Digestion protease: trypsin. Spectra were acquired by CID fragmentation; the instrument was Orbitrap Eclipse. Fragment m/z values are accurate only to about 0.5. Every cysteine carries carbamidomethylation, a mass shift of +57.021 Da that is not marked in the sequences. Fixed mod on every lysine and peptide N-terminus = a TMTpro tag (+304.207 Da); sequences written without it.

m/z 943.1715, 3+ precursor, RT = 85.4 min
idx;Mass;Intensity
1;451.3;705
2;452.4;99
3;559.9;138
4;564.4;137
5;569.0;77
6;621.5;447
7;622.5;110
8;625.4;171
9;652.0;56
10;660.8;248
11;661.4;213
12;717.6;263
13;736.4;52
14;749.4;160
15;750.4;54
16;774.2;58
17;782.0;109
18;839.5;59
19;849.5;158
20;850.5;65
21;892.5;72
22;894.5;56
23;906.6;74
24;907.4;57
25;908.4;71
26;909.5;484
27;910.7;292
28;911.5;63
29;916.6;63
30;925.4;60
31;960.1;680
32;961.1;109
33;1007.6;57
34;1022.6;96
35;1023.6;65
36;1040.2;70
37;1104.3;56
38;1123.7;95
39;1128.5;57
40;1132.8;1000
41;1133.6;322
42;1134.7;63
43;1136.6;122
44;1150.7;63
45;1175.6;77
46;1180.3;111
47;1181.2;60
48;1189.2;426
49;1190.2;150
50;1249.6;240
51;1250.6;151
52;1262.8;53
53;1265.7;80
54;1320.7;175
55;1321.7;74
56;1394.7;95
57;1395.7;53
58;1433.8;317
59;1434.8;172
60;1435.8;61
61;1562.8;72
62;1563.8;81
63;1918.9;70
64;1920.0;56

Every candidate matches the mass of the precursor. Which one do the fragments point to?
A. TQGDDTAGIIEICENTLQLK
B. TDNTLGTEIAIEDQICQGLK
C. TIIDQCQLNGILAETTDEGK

B, i.e. TDNTLGTEIAIEDQICQGLK. The b and y ions that match come to 3 for A, 20 for B and 1 for C.

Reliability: 99%
Matched peaks: 451.3 -> y1 | 452.4 -> y1 isotope | 564.4 -> y2 | 621.5 -> y3 | 622.5 -> y3 isotope | 625.4 -> b9^2+ | 652.0 -> b10-18^2+ | 660.8 -> b10^2+ | 717.6 -> b11^2+ | 736.4 -> b4 | 749.4 -> y4 | 750.4 -> y4 isotope | 782.0 -> b12^2+ | 839.5 -> b13^2+ | 849.5 -> b5 | 850.5 -> b5 isotope | 892.5 -> y5-17 | 894.5 -> b14-18^2+ | 906.6 -> b6 | 909.5 -> y5 | 910.7 -> y5 isotope | 960.1 -> b15^2+ | 1007.6 -> b7 | 1022.6 -> y6 | 1023.6 -> y6 isotope | 1040.2 -> b16^2+ | 1104.3 -> b17^2+ | 1123.7 -> b18-18^2+ | 1132.8 -> b18^2+ | 1136.6 -> b8 | 1150.7 -> y7 | 1180.3 -> b19-18^2+ | 1189.2 -> b19^2+ | 1249.6 -> b9 | 1250.6 -> b9 isotope | 1265.7 -> y8 | 1320.7 -> b10 | 1321.7 -> b10 isotope | 1394.7 -> y9 | 1395.7 -> y9 isotope | 1433.8 -> b11 | 1434.8 -> b11 isotope | 1562.8 -> b12 | 1563.8 -> b12 isotope | 1918.9 -> b15 | 1920.0 -> b15 isotope